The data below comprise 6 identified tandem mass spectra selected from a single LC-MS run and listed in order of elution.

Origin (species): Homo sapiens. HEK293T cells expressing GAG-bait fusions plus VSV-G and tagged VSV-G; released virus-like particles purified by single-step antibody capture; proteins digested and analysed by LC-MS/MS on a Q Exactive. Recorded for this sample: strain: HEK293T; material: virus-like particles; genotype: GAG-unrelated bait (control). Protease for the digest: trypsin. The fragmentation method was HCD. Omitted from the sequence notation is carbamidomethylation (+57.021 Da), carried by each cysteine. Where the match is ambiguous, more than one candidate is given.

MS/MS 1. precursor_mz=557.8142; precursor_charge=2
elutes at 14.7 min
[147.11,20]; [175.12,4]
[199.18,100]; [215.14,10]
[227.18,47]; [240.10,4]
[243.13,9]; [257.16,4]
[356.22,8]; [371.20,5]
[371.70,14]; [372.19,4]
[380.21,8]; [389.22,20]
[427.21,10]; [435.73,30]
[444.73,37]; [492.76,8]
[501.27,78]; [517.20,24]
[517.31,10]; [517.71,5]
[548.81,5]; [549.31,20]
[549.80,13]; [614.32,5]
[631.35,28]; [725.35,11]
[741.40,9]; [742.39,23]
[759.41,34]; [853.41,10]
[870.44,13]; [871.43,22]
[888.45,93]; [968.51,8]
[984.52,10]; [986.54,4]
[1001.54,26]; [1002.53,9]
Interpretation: ILEQNKNQK - confident
Mods: none | Intensity explained: 86% | Taxon: Homo sapiens | Order taken from the database: N7-Q8
Explained peaks:
y1 147.11
y3 389.22
y4 517.31
y5 631.35
y6 759.41
y6^2+ 380.21
y7 888.45
y7^2+ 444.73
y8 1001.54
y8^2+ 501.27
b2 227.18
b3 356.22
b8 968.51
y2-H2O 257.16
y3-NH3 372.19
y5-NH3 614.32
y6-NH3 742.39
y6-NH3^2+ 371.70
y7-H2O 870.44
y7-NH3 871.43
y7-H2O^2+ 435.73
y8-NH3 984.52
y8-NH3^2+ 492.76
a2 199.18
precursor-H2O^2+ 548.81
precursor-NH3^2+ 549.31
internal LE-CO 215.14
internal LE 243.13

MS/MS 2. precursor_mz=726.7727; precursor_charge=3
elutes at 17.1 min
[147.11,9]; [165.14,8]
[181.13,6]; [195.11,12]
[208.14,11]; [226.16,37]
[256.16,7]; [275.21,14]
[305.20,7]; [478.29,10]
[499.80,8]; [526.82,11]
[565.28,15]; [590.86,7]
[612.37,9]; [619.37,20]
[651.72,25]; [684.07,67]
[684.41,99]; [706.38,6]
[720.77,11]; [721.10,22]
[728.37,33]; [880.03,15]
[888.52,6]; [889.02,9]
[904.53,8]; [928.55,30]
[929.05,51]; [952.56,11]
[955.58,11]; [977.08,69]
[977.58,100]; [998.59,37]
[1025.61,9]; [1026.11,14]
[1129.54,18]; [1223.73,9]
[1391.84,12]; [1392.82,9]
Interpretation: KPPPPAKAPAPKPELIAAEKK - confident
Mods: none | Intensity explained: 86% | Taxon: Homo sapiens | Order taken from the database: P5-A8, P9-A10, P13-E19
Explained peaks:
y1 147.11
y2 275.21
y9 998.59
y9^2+ 499.80
y11 1223.73
y11^2+ 612.37
y13 1391.84
y17^2+ 880.03
y18^2+ 928.55
y18^3+ 619.37
y19^2+ 977.08
y19^3+ 651.72
y20^2+ 1025.61
y20^3+ 684.07
b2 226.16
b10 955.58
b10^2+ 478.29
b11^2+ 526.82
b12^2+ 590.86
b19^2+ 952.56
b2-H2O 208.14
b3-H2O 305.20
precursor-H2O^3+ 720.77
precursor-NH3^3+ 721.10
internal PP 195.11
internal IAA 256.16
y20^3+ iso1 684.41
y18^2+ iso1 929.05
y19^2+ iso1 977.58
y20^2+ iso1 1026.11

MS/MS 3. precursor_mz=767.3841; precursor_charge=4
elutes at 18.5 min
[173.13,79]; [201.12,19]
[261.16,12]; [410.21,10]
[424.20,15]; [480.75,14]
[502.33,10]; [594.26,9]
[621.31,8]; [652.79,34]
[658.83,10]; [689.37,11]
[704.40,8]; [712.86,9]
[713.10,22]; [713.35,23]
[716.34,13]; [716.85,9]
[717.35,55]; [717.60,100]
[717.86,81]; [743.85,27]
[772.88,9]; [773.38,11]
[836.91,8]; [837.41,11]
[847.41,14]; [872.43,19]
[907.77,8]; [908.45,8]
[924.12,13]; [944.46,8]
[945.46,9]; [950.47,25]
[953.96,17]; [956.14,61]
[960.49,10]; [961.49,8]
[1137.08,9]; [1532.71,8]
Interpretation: SLPSGSHQGPVIYAQLDHSGGHHSDKINK - probable
Mods: none | Intensity explained: 71% | Taxon: Homo sapiens | Order taken from the database: S1-L2, P3-Q8, G9-I12, S19-H23, S24-D25, K26-I27, N28-K29
Explained peaks:
y2 261.16
y4 502.33
y6 704.40
y12^2+ 658.83
y13^2+ 716.34
y14^2+ 772.88
y15^2+ 836.91
y16^2+ 872.43
y17^2+ 953.96
y21^2+ 1137.08
y27^3+ 956.14
y27^4+ 717.35
b2 201.12
b18^2+ 944.46
y8-H2O 960.49
y8-NH3 961.49
y8-H2O^2+ 480.75
y17-NH3^2+ 945.46
a2 173.13
internal PSGSHQ 594.26
y27^4+ iso1 717.60
y27^4+ iso2 717.86
y14^2+ iso1 773.38
y15^2+ iso1 837.41

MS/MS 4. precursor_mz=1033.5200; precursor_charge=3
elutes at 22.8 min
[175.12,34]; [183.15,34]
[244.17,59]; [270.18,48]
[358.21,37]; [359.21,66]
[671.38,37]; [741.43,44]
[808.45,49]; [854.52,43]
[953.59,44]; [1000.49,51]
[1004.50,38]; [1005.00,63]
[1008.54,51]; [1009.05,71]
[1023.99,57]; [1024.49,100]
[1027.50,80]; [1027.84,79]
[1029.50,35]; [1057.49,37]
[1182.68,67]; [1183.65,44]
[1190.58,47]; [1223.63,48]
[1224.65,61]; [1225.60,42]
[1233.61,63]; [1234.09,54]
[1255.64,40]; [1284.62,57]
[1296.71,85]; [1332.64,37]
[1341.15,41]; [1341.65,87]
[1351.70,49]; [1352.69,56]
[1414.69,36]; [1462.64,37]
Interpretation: IGVFNTSGGSHSGQNSGTLNGGDVINLRPNK via the M+1 peak - probable
Mods: none | Intensity explained: 36% | Taxon: Homo sapiens | Order taken from the database: I1-V3, N5-T6, S7-H11, S12-L19, G21-D23, N26-R28, P29-K31
Explained peaks:
y3 358.21
y6 741.43
y7 854.52
y8 953.59
y11 1182.68
y12 1296.71
y25^2+ 1233.61
y27^2+ 1341.15
y28^2+ 1414.69
b3 270.18
b11 1057.49
y27-NH3^2+ 1332.64
precursor-NH3^3+ 1027.50
y27^2+ iso1 1341.65

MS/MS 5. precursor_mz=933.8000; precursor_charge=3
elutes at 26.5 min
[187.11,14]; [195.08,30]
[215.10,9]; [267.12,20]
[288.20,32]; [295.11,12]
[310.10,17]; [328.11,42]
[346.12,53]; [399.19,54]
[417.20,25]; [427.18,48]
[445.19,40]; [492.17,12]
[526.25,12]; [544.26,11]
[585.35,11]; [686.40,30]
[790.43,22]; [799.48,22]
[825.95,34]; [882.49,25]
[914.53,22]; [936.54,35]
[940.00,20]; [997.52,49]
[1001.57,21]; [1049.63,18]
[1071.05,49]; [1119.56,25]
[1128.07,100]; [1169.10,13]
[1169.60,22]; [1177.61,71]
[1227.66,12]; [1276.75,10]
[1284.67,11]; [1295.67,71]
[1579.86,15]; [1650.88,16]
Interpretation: ETDVVNFDDIASSENLLHLTANRPK via the M+1 peak - probable
Mods: none | Intensity explained: 73% | Taxon: Homo sapiens | Order taken from the database: E1-T2, S12-E14, N15-L17, A21-K25
Explained peaks:
y5 585.35
y6 686.40
y7 799.48
y8 936.54
y11 1276.75
y14 1579.86
y14^2+ 790.43
y15 1650.88
y15^2+ 825.95
y16^2+ 882.49
y17^2+ 940.00
y18^2+ 997.52
y19^2+ 1071.05
y20^2+ 1128.07
y21^2+ 1177.61
y23^2+ 1284.67
b3 346.12
b4 445.19
b5 544.26
y20-NH3^2+ 1119.56
y21-NH3^2+ 1169.10
b3-H2O 328.11
b4-H2O 427.18
b5-H2O 526.25
a4 417.20
internal DV-CO 187.11
internal DV 215.10
internal NFDD 492.17
y21-NH3^2+ iso1 1169.60

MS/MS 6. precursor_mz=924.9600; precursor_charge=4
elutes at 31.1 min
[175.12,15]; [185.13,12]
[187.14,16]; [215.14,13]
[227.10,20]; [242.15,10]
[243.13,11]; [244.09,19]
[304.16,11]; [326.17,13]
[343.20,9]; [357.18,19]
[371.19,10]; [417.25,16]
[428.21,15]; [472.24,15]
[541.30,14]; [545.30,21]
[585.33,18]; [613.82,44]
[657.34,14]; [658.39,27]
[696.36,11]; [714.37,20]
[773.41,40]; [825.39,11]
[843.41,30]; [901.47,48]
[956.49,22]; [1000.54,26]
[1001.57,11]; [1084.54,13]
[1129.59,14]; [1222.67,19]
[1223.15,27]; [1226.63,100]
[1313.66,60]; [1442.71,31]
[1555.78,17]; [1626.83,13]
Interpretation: TLQELEELQNDSEAIDQLALESPEVQDLQLER via the M+1 peak - probable
Mods: none | Intensity explained: 92% | Taxon: Homo sapiens | Order taken from the database: T1-L2, N10-L18
Explained peaks:
y1 175.12
y2 304.16
y3 417.25
y4 545.30
y5 658.39
y6 773.41
y7 901.47
y8 1000.54
y9 1129.59
y10 1226.63
y10^2+ 613.82
y11 1313.66
y11^2+ 657.34
y12 1442.71
y13 1555.78
y14 1626.83
b2 215.14
b3 343.20
b4 472.24
b5 585.33
b6 714.37
b7 843.41
b8 956.49
b9 1084.54
b3-NH3 326.17
b6-H2O 696.36
b7-H2O 825.39
a2 187.14
internal AI 185.13
internal PE 227.10
internal LQ 242.15
internal EL 243.13
internal DQ 244.09
internal IDQ 357.18
internal LQE 371.19
internal AIDQ 428.21